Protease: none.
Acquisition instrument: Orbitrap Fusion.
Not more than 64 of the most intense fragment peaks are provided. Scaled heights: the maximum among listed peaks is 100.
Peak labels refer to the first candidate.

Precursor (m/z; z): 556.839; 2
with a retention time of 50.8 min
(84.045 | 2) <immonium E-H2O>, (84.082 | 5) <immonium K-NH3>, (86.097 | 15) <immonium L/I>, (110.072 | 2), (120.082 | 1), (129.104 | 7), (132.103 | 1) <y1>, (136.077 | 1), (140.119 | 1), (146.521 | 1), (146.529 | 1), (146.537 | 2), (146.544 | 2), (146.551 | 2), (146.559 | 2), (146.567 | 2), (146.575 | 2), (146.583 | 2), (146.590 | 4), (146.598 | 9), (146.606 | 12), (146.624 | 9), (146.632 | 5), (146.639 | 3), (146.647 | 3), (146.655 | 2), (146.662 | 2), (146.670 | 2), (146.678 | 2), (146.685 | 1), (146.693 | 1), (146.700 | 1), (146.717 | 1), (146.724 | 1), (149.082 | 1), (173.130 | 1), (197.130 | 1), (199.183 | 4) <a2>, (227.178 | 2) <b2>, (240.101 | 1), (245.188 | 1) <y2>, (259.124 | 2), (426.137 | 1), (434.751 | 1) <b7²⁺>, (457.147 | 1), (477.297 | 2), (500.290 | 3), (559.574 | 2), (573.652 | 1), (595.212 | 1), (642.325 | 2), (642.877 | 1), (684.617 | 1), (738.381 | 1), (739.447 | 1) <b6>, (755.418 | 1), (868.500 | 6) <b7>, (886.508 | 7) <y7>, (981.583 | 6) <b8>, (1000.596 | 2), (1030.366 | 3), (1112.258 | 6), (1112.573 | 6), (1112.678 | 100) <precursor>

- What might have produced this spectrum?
  ILKQQQELL (95%)

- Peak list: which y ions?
  y1, y2 and y7.

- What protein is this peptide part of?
  Dehydrodolichyl diphosphate synthase complex subunit NUS1 (NUS1, Q96E22), residues 152 to 160.

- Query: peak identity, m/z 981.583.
  m/z 981.583 = b8; the first 8 residues (ILKQQQEL), charge 1+.